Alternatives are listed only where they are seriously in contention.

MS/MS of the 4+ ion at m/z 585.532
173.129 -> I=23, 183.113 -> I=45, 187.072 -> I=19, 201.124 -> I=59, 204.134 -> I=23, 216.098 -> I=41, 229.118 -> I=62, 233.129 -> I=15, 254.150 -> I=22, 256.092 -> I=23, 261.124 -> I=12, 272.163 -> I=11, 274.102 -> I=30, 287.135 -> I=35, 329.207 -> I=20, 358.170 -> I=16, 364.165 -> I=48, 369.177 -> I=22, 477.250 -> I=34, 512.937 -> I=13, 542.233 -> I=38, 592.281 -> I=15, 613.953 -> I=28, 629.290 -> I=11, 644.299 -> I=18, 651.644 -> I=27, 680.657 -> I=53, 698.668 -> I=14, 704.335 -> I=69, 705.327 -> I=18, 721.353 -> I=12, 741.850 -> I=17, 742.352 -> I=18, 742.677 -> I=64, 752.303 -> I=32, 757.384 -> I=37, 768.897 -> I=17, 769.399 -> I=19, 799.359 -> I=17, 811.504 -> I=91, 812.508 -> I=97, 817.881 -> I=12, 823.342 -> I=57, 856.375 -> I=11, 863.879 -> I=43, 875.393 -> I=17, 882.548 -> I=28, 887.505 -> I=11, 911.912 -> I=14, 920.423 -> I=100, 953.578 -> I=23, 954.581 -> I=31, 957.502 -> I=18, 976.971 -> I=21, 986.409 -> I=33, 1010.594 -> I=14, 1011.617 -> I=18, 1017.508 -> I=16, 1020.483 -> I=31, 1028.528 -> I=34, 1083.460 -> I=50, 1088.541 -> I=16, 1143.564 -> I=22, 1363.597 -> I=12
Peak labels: int DA at 187.072, a2 at 201.124, y2 at 204.134, b2 at 229.118, int PY-CO at 233.129, int DAS-H2O at 256.092, int PY at 261.124, a3 at 272.163, int DAS at 274.102, y3 at 364.165, b4-H2O at 369.177, y4 at 477.250, y9^2 at 542.233, y5 at 592.281, y15^3 at 613.953, y16^3 at 651.644, y17^3 at 680.657, y18^3 at 704.335, y12^2 at 741.850, y12^2 13C at 742.352, y19^3 at 742.677, y6 at 752.303, y13^2 at 799.359, y7 at 823.342, y14^2 at 863.879, y15-NH3^2 at 911.912, y15^2 at 920.423, y16^2 at 976.971, y8 at 986.409, y17^2 at 1020.483, y9 at 1083.460
First choice: LDASILEDRDKPYAC(cam)DIC(cam)GK (99%)
Elemental formula: C98H159N27O35S2
Calculated mass: 2338.0933 Da
Bonds covered: 16 of 19
From protein: Zinc finger protein ubi-d4 (DPF2, Q92785)
Location: 197-216
Protein's organism: Homo sapiens
Precursor neutral mass: 2338.099 Da

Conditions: Organism of origin: Homo sapiens. Experimental condition: strain: U2OS; treatment: hydroxyurea; time: 24 h; extract: His10-SUMO-2 conjugate purification (denaturing). Peptides were generated by digestion with trypsin. Fragmentation was carried out by HCD.